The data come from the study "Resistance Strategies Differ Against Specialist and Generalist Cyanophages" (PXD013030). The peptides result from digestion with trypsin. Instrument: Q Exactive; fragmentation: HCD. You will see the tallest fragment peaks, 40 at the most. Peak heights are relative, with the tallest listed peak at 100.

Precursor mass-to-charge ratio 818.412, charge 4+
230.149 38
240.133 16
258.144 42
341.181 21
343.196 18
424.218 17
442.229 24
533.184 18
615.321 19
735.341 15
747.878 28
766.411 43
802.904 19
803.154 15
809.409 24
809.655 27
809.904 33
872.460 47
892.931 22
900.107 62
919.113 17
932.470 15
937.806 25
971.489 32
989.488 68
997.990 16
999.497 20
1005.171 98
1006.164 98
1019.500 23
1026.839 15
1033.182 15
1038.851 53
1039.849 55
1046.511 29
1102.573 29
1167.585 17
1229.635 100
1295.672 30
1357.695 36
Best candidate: [Carbamidomethyl]-VTTTIGYGSPNKGDTAGVHGAPLGEDETVLTR
Match confidence: 0.35
Observed mass: 3269.619 Da
Annotation: 230.149 is a2, 240.133 is b2-H2O, 258.144 is b2, 341.181 is b3-H2O, 442.229 is b4-H2O, 615.321 is y11^2, 747.878 is y14^2, 900.107 is y27^3, 937.806 is y28^3, 971.489 is y29^3, 997.990 is y20^2, 1005.171 is y30^3, 1019.500 is y9, 1038.851 is y31^3, 1167.585 is y23^2, 1229.635 is y11, 1357.695 is y13